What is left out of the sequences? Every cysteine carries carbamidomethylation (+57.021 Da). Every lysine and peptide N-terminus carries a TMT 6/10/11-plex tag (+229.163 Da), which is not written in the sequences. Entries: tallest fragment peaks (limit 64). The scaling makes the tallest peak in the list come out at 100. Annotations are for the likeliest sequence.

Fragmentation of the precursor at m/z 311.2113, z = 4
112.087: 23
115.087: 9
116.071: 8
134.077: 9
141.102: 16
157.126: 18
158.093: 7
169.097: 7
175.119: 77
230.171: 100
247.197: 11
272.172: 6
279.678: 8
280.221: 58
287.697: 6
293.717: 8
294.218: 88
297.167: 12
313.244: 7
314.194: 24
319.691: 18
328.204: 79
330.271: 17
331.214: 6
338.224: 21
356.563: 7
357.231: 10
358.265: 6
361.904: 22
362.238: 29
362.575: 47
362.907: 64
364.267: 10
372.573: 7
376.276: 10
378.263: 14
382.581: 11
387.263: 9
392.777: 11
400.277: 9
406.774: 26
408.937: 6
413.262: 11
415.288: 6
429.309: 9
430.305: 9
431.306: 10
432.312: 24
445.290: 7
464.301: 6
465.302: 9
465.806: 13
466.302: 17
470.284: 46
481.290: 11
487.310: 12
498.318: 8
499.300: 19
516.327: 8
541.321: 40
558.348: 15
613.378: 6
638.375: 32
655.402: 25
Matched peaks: 112.087 immonium R-17, 141.102 int. PA-28, 158.093 y1-17, 169.097 int. PA, 175.119 y1, 230.171 intact tag, 279.678 y5^2, 294.218 b1^2, 314.194 y2-17, 319.691 y6-17^2, 328.204 y6^2, 378.263 b3^2, 406.774 b4^2, 413.262 y3-17, 470.284 y4-17, 481.290 int. PAGVR, 487.310 y4, 541.321 y5-17, 558.348 y5, 638.375 y6-17, 655.402 y6
Assignment: KPAGVRR
Reliability: 99%
Modifications: only the fixed ones
Molecular formula: C49[13C]8H102N16[15N]2O12
Calculated mass: 1240.8134 Da
Share of listed intensity explained: 53%
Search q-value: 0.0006
Protein match: Histone H1.2 (H1-2, P15864)
Position in protein: 27-33
Taxon: Mus musculus
Measured neutral mass: 1240.816 Da

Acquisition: Material from Mus musculus was analysed. 4xS1m aptamer RNA affinity pulldown from cryomilled lysates, RNase A elution, reduction/alkylation, trypsin digestion, C18 desalting, TMT 6plex labelling; nano-UPLC C18 180 min gradient, Orbitrap Elite data-dependent top-15 HCD. Recorded for this sample: strain: C3H/10T1/2; material: cell lysate; extract: 4xS1m aptamer RNA pulldown, RNase A eluate. The peptides result from digestion with trypsin. Fragment spectra were generated by HCD and measured on LTQ Orbitrap Elite.